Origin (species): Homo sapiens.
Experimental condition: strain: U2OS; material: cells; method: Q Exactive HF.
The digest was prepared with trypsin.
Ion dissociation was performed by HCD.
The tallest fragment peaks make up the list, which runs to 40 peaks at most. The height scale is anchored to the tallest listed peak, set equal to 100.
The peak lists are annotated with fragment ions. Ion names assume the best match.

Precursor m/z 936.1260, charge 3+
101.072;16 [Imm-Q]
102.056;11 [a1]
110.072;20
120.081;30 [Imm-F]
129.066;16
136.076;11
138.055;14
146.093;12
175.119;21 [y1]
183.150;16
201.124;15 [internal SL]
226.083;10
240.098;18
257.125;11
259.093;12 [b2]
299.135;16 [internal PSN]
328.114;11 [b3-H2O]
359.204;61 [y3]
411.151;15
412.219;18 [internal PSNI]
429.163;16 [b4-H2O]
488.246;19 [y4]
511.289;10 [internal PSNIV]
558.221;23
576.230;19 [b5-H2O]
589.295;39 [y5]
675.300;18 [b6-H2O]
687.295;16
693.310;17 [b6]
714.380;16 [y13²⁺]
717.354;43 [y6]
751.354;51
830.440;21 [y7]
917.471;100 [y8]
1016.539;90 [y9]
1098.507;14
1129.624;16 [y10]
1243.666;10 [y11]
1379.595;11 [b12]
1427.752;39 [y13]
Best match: EESTFVSDLENQPSNIVSLQTEPSR
Match confidence: very high
Modified residues: none
Molecular formula: C118H188N32O47
Monoisotopic mass: 2805.3305 Da
Share of listed intensity explained: 74%
Bond coverage: 13 of 24
Source protein: E3 ubiquitin-protein ligase Topors (TOPORS, Q9NS56)
Residues: 1000-1024
Order taken from the database: S3-V6, S7-Q12, P13-S14, P23-S24